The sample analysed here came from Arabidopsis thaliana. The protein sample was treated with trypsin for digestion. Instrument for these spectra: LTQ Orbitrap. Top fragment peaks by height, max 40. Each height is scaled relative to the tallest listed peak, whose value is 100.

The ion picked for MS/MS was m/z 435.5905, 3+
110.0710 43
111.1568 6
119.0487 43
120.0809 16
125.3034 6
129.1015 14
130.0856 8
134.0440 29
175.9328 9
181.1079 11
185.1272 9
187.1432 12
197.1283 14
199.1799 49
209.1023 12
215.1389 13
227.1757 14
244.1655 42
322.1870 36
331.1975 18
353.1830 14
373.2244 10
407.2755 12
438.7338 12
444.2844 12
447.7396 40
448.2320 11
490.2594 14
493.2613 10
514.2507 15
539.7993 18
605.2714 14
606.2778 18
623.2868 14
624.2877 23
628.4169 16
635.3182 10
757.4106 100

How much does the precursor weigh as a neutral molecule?
1303.750 Da. Working: subtract the proton mass 1.00728 from the m/z, then multiply by 3.

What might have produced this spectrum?
LLLAHPTDISPK, 0.99

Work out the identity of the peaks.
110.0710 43 imm. H
111.1568 6 unassigned
119.0487 43 unassigned
120.0809 16 unassigned
125.3034 6 unassigned
129.1015 14 y1-18
130.0856 8 y1-17
134.0440 29 unassigned
175.9328 9 unassigned
181.1079 11 int. AH-28
185.1272 9 int. LA
187.1432 12 unassigned
197.1283 14 unassigned
199.1799 49 a2
209.1023 12 int. AH
215.1389 13 unassigned
227.1757 14 b2
244.1655 42 y2
322.1870 36 int. LAH
331.1975 18 y3
353.1830 14 unassigned
373.2244 10 unassigned
407.2755 12 unassigned
438.7338 12 y8-18^2
444.2844 12 y4
447.7396 40 y8^2
448.2320 11 unassigned
490.2594 14 unassigned
493.2613 10 unassigned
514.2507 15 int. PTDIS
539.7993 18 y10^2
605.2714 14 unassigned
606.2778 18 unassigned
623.2868 14 unassigned
624.2877 23 unassigned
628.4169 16 unassigned
635.3182 10 unassigned
757.4106 100 y7

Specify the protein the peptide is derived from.
Transducin/WD40 repeat-like superfamily protein (TWD40-1, F4J0P2), residues 783 to 794 (shared; other genes: 5).

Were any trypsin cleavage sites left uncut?
No missed cleavages.

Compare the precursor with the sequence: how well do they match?
Referenced to the computed m/z of 435.5906, the error is -0.2 ppm.

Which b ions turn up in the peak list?
b2.